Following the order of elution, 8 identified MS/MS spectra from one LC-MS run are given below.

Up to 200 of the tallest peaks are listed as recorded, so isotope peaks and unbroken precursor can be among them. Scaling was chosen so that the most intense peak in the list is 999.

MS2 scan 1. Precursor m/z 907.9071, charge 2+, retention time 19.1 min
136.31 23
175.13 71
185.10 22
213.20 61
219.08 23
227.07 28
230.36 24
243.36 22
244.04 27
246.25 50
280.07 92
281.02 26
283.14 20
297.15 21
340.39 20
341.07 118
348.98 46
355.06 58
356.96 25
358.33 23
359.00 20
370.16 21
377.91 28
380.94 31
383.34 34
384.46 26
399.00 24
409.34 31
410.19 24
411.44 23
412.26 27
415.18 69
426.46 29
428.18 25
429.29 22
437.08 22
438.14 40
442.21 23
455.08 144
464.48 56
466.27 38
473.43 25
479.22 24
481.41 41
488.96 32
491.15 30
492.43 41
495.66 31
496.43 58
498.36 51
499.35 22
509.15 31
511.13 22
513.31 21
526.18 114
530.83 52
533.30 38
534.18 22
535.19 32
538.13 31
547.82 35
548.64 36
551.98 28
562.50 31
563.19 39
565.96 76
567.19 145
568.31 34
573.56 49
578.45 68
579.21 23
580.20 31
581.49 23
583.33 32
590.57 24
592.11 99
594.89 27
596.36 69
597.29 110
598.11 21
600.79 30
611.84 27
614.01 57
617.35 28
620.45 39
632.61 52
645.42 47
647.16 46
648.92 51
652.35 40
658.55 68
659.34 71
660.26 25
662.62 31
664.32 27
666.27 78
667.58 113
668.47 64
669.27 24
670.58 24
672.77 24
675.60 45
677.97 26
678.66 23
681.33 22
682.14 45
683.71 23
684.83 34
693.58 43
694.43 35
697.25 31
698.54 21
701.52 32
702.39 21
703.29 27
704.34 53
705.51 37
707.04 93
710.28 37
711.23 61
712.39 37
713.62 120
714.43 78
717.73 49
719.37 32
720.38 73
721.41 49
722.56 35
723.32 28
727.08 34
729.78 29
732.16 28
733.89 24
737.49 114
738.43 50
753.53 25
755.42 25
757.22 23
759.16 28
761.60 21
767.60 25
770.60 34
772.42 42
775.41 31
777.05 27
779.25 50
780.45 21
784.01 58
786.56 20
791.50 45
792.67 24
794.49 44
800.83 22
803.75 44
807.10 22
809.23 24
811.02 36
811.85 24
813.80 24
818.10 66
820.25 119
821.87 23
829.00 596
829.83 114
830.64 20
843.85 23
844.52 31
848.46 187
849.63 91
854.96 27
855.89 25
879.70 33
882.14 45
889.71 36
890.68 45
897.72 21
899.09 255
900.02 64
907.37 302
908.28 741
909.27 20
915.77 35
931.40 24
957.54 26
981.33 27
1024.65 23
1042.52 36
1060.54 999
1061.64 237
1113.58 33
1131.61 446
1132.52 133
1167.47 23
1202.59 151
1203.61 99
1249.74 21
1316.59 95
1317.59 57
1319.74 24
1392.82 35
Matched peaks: 175.13 [y1+]; 246.25 [y2+]; 409.34 [y3+]; 567.19 [y5+]; 568.31 [y5+ iso1]; 596.36 [b6-NH3+]; 737.49 [b8-H2O+]; 755.42 [b8+]; 791.50 [y7+]; 792.67 [y7+ iso1]; 829.00 [y16++]; 848.46 [y8+]; 849.63 [y8+ iso1]; 899.09 [prec-H2O++]; 1042.52 [y10-H2O+]; 1060.54 [y10+]; 1061.64 [y10+ iso1]; 1113.58 [y11-H2O+]; 1131.61 [y11+]; 1132.52 [y11+ iso1]; 1202.59 [y12+]; 1203.61 [y12+ iso1]; 1316.59 [y13+]; 1317.59 [y13+ iso1]
Peptide call: GTPDQNAAPDGSHASYAR (near certain)
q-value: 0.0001; Neutral mass: 1813.800 Da; Order not fixed by the main ion series: G1-T2, P3-Q5, P9-D10, S12-H13, A14-S15

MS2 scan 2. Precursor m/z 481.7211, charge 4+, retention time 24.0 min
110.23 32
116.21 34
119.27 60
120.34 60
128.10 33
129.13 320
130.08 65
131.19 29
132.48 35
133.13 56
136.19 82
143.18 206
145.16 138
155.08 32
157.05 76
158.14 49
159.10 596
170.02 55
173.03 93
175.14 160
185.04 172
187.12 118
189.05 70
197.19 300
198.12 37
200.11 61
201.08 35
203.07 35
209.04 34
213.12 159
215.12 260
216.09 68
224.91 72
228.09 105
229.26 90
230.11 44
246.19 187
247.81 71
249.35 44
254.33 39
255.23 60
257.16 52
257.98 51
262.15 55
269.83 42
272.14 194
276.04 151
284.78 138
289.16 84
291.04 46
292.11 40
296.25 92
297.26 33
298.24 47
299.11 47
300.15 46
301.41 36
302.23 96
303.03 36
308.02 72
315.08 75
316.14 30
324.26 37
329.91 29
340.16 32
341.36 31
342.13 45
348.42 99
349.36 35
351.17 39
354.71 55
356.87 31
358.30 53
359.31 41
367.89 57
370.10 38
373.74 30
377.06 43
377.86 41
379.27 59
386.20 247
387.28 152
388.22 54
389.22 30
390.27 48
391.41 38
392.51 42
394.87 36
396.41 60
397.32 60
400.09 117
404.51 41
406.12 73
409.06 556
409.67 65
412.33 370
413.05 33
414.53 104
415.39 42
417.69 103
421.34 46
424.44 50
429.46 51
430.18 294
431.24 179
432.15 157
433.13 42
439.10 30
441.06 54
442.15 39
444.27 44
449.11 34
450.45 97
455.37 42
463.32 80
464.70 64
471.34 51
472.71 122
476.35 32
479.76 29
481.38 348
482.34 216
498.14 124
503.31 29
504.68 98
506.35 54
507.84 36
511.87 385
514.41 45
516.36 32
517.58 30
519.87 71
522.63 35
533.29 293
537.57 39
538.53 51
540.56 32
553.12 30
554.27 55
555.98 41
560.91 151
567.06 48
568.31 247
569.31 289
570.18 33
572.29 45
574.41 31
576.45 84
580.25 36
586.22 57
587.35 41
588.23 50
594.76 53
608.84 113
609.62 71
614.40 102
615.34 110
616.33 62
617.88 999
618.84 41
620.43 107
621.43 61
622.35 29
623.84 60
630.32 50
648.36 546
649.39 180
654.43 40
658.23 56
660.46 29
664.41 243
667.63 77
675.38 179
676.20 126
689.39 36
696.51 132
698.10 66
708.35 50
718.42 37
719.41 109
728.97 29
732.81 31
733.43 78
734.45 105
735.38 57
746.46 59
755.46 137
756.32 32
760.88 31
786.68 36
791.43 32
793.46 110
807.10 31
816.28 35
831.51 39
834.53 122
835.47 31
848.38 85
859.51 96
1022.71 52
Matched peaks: 136.19 [imm. Y]; 175.14 [y1+]; 215.12 [a2+]; 284.78 [y4++]; 296.25 [b3-H2O+]; 412.33 [y9+++]; 511.87 [y7++]; 533.29 [b9++]; 568.31 [y4+]; 569.31 [y8++]; 617.88 [y9++]; 675.38 [y10++]; 696.51 [y5+]; 755.46 [y11++]; 859.51 [y6+]
Peptide call: EIATC[Carbamidomethyl]DPDYYKHQQR (near certain)
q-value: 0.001; Neutral mass: 1922.855 Da; Order not fixed by the main ion series: E1-T4, H12-Q14

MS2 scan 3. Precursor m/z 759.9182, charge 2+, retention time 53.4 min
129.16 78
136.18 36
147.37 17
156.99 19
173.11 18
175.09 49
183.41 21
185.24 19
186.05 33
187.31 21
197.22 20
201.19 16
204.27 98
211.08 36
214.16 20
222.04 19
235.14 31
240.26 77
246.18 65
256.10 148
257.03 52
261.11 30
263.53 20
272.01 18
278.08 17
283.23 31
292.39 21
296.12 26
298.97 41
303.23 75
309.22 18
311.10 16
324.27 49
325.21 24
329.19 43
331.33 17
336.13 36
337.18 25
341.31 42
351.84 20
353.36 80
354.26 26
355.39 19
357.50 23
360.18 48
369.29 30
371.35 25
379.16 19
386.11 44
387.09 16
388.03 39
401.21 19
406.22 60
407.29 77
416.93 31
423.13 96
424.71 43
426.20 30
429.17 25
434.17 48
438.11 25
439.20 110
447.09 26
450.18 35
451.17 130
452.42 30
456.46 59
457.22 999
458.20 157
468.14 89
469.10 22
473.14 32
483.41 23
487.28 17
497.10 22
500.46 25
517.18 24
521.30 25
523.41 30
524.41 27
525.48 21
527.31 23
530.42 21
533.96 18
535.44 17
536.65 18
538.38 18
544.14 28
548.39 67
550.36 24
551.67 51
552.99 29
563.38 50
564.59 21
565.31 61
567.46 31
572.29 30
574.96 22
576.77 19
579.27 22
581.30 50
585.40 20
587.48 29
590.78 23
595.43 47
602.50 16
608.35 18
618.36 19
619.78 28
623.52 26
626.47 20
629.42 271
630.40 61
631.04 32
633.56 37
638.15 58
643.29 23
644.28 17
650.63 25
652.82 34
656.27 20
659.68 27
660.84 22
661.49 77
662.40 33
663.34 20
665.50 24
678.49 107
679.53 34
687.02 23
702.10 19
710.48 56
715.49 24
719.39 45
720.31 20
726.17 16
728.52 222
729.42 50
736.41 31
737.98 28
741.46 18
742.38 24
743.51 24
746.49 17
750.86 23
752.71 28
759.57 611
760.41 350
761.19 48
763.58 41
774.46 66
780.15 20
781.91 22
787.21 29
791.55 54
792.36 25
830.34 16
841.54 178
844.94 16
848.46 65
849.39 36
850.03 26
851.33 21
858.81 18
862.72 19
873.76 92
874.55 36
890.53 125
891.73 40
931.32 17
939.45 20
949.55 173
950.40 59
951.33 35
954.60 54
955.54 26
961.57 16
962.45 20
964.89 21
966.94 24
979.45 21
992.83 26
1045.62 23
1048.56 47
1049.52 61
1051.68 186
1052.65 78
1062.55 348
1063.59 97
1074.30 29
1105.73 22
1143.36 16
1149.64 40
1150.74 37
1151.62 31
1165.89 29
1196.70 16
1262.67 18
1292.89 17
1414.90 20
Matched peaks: 204.27 [y2+]; 240.26 [b2+]; 303.23 [y3+]; 336.13 [b3-H2O+]; 360.18 [y4+]; 439.20 [y5-H2O+]; 450.18 [b4-H2O+]; 451.17 [b4-NH3+]; 457.22 [y5+]; 458.20 [y5+ iso1]; 468.14 [b4+]; 469.10 [b4+ iso1]; 548.39 [b5-NH3+]; 565.31 [b5+]; 572.29 [y6+]; 629.42 [y7+]; 630.40 [y7+ iso1]; 678.49 [b6+]; 679.53 [b6+ iso1]; 710.48 [y8-H2O+]; 728.52 [y8+]; 729.42 [y8+ iso1]; 774.46 [b7-NH3+]; 791.55 [b7+]; 792.36 [b7+ iso1]; 841.54 [y9+]; 890.53 [b8+]; 954.60 [y10+]; 955.54 [y10+ iso1]; 1045.62 [b10-NH3+]; 1051.68 [y11+]; 1052.65 [y11+ iso1]; 1062.55 [b10+]; 1063.59 [b10+ iso1]
Peptide call: [Gln->pyro-Glu]-QKNNPLLVGDPGVGK (near certain)
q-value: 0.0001; Neutral mass: 1517.822 Da; Order not fixed by the main ion series: Q1-K2, G14-K15

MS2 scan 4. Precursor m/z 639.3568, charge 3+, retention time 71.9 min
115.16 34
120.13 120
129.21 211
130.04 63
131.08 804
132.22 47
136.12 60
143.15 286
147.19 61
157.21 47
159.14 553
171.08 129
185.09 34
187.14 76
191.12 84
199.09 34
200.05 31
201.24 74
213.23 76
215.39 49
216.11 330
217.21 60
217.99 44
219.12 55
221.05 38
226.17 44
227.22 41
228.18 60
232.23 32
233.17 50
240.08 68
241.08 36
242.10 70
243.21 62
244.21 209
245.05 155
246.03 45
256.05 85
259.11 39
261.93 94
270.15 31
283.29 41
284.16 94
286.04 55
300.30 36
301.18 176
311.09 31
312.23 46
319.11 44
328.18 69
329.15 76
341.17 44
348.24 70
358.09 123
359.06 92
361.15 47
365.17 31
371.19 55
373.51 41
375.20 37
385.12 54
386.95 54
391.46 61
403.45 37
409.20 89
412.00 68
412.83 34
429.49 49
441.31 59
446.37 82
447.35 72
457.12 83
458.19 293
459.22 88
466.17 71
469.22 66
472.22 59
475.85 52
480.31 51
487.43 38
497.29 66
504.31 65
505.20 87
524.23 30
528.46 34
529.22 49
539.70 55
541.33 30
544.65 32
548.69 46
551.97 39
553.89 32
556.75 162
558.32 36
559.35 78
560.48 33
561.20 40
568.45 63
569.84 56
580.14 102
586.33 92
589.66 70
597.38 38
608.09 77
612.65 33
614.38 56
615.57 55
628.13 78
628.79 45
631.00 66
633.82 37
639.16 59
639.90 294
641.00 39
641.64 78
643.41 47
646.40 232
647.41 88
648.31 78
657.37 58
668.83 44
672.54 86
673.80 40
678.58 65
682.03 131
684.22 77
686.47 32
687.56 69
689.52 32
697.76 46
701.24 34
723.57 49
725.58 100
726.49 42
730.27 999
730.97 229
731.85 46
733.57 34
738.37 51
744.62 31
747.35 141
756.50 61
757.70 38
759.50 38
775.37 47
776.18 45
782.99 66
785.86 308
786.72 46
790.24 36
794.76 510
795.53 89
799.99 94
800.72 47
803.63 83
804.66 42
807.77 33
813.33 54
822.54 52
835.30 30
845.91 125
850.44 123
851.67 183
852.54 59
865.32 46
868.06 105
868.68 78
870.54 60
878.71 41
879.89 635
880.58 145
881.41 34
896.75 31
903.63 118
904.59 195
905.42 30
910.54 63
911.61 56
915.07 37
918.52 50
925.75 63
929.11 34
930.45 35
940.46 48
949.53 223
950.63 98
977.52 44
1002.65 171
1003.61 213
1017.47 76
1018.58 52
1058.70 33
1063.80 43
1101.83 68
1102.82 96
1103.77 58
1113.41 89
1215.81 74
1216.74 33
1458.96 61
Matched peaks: 120.13 [imm. F]; 129.21 [y1-H2O+]; 131.08 [a2+]; 147.19 [y1+]; 159.14 [b2+]; 216.11 [b3+]; 244.21 [y2+]; 301.18 [a4+]; 458.19 [b5+]; 459.22 [b5+ iso1]; 646.40 [y6+]; 647.41 [y6+ iso1]; 672.54 [y12-H2O++]; 730.27 [y13++]; 775.37 [y7+]; 794.76 [y14++]; 879.89 [y16++]; 903.63 [y8+]; 1002.65 [y9+]; 1458.96 [y13+]
Peptide call: SAGLEPFLVVKEPGTFPK (near certain)
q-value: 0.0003; Neutral mass: 1915.049 Da; Order not fixed by the main ion series: S1-A2, P6-V9, P13-F16

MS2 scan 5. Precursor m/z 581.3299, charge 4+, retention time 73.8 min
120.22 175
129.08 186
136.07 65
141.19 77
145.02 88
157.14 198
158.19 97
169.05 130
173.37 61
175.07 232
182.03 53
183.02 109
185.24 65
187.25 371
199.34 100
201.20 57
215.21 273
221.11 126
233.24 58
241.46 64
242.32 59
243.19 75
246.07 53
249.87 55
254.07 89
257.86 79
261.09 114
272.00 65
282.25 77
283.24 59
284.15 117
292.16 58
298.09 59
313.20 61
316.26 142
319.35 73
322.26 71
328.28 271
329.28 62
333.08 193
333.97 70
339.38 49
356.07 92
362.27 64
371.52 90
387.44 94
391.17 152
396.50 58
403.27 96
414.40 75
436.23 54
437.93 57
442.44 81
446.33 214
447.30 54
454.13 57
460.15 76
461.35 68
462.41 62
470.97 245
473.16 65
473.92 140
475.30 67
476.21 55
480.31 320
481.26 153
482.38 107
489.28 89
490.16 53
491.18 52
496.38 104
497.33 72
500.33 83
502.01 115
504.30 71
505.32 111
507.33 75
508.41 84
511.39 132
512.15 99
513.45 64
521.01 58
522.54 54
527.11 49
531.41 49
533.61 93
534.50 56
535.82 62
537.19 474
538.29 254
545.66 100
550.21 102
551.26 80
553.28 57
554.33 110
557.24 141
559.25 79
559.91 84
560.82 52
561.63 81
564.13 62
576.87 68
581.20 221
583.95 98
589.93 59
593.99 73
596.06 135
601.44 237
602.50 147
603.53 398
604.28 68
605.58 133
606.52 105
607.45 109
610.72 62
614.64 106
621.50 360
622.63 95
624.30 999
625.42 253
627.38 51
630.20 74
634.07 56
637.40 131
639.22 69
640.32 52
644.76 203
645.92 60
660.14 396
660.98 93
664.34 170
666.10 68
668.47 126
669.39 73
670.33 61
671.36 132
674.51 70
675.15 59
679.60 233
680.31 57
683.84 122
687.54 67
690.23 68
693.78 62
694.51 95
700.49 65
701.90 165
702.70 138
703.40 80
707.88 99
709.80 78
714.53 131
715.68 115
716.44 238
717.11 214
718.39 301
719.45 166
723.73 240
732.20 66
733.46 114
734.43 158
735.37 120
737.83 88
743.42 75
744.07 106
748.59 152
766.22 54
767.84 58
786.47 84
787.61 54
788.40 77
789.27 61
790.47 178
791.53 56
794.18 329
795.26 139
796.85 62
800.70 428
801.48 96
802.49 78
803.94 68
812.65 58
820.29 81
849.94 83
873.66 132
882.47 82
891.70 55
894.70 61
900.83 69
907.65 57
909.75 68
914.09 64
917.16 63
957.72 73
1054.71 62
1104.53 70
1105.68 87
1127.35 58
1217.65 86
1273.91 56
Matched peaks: 120.22 [imm. F]; 157.14 [y1-H2O+]; 175.07 [y1+]; 187.25 [a2+]; 215.21 [b2+]; 328.28 [b3+]; 333.08 [y3+]; 475.30 [b4+]; 480.31 [y4+]; 505.32 [b9++]; 537.19 [y5+]; 603.53 [b11++ or b5+]; 624.30 [y6+]; 625.42 [y6+ iso1]; 660.14 [b12++]; 716.44 [b13++]; 718.39 [b6+]; 719.45 [b6+ iso1]; 794.18 [y8+ or y16-H2O++]; 800.70 [b15++]; 849.94 [b16++]
Peptide call: TILFKDPHGPVLLPAVSGFSAR (near certain)
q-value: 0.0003; Neutral mass: 2321.290 Da; Order not fixed by the main ion series: T1-I2, K5-D6, P7-G9, P10-L12, P14-A15, S20-A21

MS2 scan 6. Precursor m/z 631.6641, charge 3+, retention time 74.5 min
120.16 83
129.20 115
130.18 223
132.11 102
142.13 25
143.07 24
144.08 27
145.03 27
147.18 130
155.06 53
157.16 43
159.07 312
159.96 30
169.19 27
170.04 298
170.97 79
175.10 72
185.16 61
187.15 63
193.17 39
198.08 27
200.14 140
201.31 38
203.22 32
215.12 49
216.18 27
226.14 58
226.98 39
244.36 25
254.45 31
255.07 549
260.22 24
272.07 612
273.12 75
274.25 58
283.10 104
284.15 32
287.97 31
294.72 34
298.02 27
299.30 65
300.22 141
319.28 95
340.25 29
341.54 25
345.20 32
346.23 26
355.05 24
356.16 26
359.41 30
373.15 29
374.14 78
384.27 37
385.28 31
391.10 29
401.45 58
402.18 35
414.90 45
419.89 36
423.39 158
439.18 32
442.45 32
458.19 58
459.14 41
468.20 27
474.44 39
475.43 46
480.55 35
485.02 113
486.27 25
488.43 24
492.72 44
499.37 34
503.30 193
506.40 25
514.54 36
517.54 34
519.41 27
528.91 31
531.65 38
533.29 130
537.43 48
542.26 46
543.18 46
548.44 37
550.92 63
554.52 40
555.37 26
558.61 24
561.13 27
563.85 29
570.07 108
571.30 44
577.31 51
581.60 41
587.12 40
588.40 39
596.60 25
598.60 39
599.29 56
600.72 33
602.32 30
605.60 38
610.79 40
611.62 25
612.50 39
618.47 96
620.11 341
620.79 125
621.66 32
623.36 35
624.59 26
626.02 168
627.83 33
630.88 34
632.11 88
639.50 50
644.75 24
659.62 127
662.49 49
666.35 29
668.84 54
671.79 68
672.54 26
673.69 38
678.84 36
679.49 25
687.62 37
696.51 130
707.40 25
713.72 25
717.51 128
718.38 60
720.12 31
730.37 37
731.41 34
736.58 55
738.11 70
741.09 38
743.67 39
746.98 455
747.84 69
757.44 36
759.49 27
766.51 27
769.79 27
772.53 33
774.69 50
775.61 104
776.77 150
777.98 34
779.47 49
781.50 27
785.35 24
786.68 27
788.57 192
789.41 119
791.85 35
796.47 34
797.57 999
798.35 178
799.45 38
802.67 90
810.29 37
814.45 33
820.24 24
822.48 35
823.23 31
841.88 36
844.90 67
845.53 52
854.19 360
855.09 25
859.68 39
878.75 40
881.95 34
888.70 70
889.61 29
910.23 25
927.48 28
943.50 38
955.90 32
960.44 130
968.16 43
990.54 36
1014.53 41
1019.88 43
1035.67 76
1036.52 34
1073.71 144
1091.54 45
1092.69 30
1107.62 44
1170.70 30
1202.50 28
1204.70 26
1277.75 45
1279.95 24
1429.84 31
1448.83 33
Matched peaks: 120.16 [imm. F]; 129.20 [y1-H2O+]; 130.18 [y1-NH3+]; 147.18 [y1+]; 159.07 [imm. W]; 260.22 [y2+]; 272.07 [a2+]; 300.22 [b2+]; 423.39 [y7++]; 503.30 [y4+]; 570.07 [y15+++]; 618.47 [y5+]; 626.02 [prec-H2O+++]; 717.51 [y6+]; 718.38 [y6+ iso1]; 746.98 [y13++]; 788.57 [y14-H2O++]; 797.57 [y14++]; 854.19 [y15++]; 960.44 [y8+]; 1073.71 [y9+]; 1277.75 [y11+]
Peptide call: WLTTNGFLDKVDENLK (near certain)
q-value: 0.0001; Neutral mass: 1891.970 Da; Order not fixed by the main ion series: T4-N5, G6-F7, E13-N14

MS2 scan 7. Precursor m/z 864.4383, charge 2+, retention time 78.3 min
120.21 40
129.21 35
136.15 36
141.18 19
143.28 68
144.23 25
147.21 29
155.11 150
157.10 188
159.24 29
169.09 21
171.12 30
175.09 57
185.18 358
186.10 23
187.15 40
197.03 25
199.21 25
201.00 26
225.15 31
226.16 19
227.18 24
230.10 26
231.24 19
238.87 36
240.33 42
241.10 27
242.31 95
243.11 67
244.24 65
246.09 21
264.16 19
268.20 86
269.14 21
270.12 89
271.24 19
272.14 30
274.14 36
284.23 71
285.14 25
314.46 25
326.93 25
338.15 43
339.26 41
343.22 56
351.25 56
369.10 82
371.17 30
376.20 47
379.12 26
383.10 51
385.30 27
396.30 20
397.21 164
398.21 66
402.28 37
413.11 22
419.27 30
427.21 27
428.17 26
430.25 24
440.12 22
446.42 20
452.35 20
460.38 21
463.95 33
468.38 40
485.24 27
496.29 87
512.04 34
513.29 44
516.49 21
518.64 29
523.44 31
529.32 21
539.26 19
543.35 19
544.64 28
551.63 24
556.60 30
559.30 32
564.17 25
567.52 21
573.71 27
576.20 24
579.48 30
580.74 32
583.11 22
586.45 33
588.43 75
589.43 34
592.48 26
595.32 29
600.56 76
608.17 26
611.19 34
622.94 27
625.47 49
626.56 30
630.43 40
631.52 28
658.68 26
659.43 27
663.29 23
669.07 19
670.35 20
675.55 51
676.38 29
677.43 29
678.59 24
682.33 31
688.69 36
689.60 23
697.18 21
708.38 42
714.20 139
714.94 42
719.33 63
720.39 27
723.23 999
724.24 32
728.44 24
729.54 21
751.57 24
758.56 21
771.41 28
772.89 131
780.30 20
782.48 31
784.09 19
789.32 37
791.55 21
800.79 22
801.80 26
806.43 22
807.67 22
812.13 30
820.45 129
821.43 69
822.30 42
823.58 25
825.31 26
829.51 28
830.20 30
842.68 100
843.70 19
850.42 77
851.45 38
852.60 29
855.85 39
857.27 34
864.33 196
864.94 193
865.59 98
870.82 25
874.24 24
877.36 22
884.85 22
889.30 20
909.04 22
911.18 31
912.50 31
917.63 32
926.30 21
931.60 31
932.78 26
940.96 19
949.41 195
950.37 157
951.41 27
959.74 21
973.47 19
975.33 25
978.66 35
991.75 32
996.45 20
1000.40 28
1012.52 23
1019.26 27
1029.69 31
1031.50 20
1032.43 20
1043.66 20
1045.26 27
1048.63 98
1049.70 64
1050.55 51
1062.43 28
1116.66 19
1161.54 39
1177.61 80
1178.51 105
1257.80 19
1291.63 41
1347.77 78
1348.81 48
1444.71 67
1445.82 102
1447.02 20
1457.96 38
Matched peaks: 136.15 [imm. Y]; 157.10 [y1-H2O+ or a2+]; 185.18 [b2+]; 284.23 [b3+]; 523.44 [a6+]; 588.43 [y4+]; 714.20 [y12-H2O++]; 719.33 [y5+]; 720.39 [y5+ iso1]; 723.23 [y12++]; 820.45 [y6+]; 821.43 [y6+ iso1]; 949.41 [y7+]; 1031.50 [y8-NH3+]; 1048.63 [y8+]; 1049.70 [y8+ iso1]; 1177.61 [y9+]; 1347.77 [y11+]; 1348.81 [y11+ iso1]; 1444.71 [y12+]
Peptide call: AIVPGLEVETMSYYR (near certain)
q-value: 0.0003; Neutral mass: 1726.862 Da; Order not fixed by the main ion series: A1-I2, G5-L6, S12-R15

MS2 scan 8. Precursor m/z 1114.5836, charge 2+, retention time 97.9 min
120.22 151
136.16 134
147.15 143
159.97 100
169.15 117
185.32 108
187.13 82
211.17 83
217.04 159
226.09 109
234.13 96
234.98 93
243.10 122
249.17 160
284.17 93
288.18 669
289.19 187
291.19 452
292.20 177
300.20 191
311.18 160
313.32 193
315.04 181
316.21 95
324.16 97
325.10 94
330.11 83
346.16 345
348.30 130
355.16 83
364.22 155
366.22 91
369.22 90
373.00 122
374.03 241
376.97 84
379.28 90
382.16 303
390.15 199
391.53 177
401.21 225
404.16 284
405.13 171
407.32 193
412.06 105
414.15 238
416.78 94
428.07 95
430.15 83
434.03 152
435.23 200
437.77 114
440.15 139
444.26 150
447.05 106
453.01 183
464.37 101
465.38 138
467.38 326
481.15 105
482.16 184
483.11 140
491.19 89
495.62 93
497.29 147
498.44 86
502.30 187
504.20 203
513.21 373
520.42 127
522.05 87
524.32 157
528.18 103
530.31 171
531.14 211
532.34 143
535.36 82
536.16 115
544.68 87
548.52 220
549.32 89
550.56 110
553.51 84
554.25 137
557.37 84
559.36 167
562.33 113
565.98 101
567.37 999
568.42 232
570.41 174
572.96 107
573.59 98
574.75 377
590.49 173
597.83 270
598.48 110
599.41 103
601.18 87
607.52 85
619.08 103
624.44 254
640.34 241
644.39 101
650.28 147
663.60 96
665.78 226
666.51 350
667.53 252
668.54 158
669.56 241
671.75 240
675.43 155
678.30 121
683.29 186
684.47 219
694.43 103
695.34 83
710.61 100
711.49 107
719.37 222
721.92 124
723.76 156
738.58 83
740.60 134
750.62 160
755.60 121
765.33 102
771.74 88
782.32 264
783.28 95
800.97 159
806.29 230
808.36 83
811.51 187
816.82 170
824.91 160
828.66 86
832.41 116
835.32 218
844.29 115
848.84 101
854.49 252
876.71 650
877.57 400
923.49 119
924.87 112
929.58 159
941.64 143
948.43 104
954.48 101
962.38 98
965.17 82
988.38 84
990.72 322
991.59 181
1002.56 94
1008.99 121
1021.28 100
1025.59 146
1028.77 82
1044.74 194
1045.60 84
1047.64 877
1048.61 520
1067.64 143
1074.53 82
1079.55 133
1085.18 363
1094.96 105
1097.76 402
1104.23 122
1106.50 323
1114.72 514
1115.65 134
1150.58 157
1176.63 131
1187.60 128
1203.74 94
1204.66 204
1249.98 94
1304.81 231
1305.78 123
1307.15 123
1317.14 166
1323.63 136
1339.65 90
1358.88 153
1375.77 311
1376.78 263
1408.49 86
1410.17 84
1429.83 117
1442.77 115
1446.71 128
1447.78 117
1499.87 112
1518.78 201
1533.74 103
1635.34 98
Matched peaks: 120.22 [imm. F]; 136.16 [imm. Y]; 147.15 [y1+]; 217.04 [b2+]; 234.13 [y2+]; 288.18 [b3+]; 291.19 [y3+]; 401.21 [b4+]; 404.16 [y4+]; 530.31 [b5-H2O+]; 548.52 [b5+]; 549.32 [b5+ iso1]; 567.37 [y5+]; 568.42 [y5+ iso1]; 666.51 [y6+]; 711.49 [b6+]; 782.32 [b7+]; 783.28 [b7+ iso1]; 876.71 [y8+]; 877.57 [y8+ iso1]; 990.72 [y9+]; 991.59 [y9+ iso1]; 1025.59 [b10+]; 1047.64 [y10+]; 1048.61 [y10+ iso1]; 1106.50 [prec-NH3++]; 1203.74 [y12+]; 1304.81 [y13+]; 1305.78 [y13+ iso1]; 1375.77 [y14+]; 1376.78 [y14+ iso1]; 1446.71 [y15+]; 1447.78 [y15+ iso1]
Peptide call: TDAIFYAAATGVGNPIVYLGSK (near certain)
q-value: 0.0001; Neutral mass: 2227.153 Da; Order not fixed by the main ion series: T1-D2, G11-V12, P15-I16

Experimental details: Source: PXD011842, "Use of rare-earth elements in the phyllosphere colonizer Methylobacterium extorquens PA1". Species: Methylorubrum extorquens PA1. Sample conditions: strain: PA1; material: bacterial cells. Protease: trypsin. Instrument = Orbitrap Fusion; fragmentation = HCD. Fragments were measured at unit resolution, so match them within 0.5 m/z.